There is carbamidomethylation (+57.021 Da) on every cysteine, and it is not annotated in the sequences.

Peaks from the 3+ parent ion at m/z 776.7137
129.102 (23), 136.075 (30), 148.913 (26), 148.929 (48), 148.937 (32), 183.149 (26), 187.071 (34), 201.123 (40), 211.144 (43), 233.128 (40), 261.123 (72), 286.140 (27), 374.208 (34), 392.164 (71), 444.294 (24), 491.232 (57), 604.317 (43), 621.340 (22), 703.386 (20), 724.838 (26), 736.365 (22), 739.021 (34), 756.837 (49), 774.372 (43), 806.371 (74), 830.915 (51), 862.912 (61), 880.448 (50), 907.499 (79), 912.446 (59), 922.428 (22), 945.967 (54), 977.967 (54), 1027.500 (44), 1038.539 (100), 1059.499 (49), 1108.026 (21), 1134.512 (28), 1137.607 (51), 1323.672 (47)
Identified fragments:
621.340,y5
736.365,y6 +D
922.428,y8 +AD
756.837,y13^2
806.371,y14^2 +V
862.912,y15^2 +I
912.446,y16^2 +V
977.967,y17^2 +M
1059.499,y18^2 +Y
1108.026,y19^2 +P
739.021,y19^3
211.144,b2 +IP
374.208,b3 +Y
604.317,b5 +MV
392.164,y3-NH3
491.232,y4-NH3
1134.512,y10-CH4SO
724.838,y13-CH4SO^2
774.372,y14-CH4SO^2
830.915,y15-CH4SO^2
880.448,y16-CH4SO^2
945.967,y17-CH4SO^2
1027.500,y18-CH4SO^2
183.149,a2
187.071,internal GE
233.128,internal PY-CO
261.123,internal PY
703.386,internal PYMVIV
136.075,immonium Y
Candidate sequences:
1) IPYMVIVGEKEM(ox)ADDLVSM(ox)R [confident]
Elemental formula: C100H166N24O33S3; Calculated mass: 2327.1211 Da; Intensity explained: 71%; Protein: Threonine--tRNA ligase (thrS, A0A1P8JL00); Position in protein: 599-618; Organism: Prevotella intermedia; Measured neutral mass: 2327.119 Da
Further peaks fit a co-eluting peptide: EVGEVMSNYVGIVR/2 at m/z 776.39, with b3 286.140, y4 444.294, y8 907.499, y9 1038.539, y10 1137.607, y12 1323.672

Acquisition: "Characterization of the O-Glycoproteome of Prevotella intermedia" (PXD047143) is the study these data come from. Origin (species): Prevotella intermedia ATCC 25611 = DSM 20706. Recorded for this sample: strain: ATCC 25611. Digestion: trypsin. Instrument = Orbitrap Fusion Lumos.